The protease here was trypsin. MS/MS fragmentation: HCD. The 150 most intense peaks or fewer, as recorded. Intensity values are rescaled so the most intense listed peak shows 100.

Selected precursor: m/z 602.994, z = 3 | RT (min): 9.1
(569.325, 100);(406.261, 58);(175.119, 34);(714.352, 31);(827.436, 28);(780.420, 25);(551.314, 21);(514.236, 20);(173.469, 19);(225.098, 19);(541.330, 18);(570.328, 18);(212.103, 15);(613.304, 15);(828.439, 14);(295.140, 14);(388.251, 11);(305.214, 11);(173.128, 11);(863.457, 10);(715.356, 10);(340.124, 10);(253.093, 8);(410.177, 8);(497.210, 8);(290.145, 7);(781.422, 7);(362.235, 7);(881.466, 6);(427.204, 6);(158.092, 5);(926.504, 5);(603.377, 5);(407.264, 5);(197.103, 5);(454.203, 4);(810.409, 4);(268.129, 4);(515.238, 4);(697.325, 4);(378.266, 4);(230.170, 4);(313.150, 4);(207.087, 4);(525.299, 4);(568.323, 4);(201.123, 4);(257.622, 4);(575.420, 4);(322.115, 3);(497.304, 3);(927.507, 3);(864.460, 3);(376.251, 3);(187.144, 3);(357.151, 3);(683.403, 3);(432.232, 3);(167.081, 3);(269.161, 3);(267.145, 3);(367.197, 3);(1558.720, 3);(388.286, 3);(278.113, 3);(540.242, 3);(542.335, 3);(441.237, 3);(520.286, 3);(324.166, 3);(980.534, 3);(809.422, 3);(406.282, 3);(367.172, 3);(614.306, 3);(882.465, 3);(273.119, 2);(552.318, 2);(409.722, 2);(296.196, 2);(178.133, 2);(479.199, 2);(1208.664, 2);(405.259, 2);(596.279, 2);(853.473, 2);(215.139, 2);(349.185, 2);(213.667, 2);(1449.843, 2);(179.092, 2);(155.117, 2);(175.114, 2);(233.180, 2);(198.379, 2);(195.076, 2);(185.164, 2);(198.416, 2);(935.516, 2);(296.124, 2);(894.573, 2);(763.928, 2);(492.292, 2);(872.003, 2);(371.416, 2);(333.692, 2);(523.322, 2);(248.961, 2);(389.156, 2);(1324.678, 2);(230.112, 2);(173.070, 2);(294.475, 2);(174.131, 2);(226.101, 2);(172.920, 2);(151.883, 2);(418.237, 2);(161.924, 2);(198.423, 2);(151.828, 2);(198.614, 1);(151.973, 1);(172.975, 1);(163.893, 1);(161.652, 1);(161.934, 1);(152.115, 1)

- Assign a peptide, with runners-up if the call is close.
  [+304.2054]-TYPNTVLTVSHDR, secure, 99%

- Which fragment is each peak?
  y1-NH3 at 158.092 | internal TV-CO at 173.128 | internal TV-CO iso1 at 174.131 | y1 at 175.119 | internal LT-CO at 187.144 | internal SH-CO at 197.103 | internal TV at 201.123 | internal SH-H2O at 207.087 | internal PN at 212.103 | internal LT at 215.139 | internal SH at 225.098 | internal SH iso1 at 226.101 | internal HD at 253.093 | y4 2+ at 257.622 | y2-NH3 at 273.119 | y2 at 290.145 | internal PNT-H2O at 295.140 | intact tag at 305.214 | internal PNT at 313.150 | internal SHD-H2O at 322.115 | internal VSH at 324.166 | internal SHD at 340.124 | a1 at 378.266 | b1 at 406.261 | b1 iso1 at 407.264 | y3-NH3 at 410.177 | y3 at 427.204 | y4-NH3 at 497.210 | y4 at 514.236 | y4 iso1 at 515.238 | internal PNTVL at 525.299 | a2 at 541.330 | a2 iso1 at 542.335 | b2-H2O at 551.314 | b2-H2O iso1 at 552.318 | b2 at 569.325 | b2 iso1 at 570.328 | y5-NH3 at 596.279 | y5 at 613.304 | y5 iso1 at 614.306 | y6-NH3 at 697.325 | y6 at 714.352 | y6 iso1 at 715.356 | b4 at 780.420 | b4 iso1 at 781.422 | y7-H2O at 809.422 | y7-NH3 at 810.409 | y7 at 827.436 | y7 iso1 at 828.439 | a5 at 853.473 | b5-H2O at 863.457 | b5-H2O iso1 at 864.460 | b5 at 881.466 | b5 iso1 at 882.465 | y8 at 926.504 | y8 iso1 at 927.507 | b6 at 980.534

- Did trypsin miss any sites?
  None were missed.

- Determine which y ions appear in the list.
  y1, y2, y3, y4, y5, y6, y7 and y8.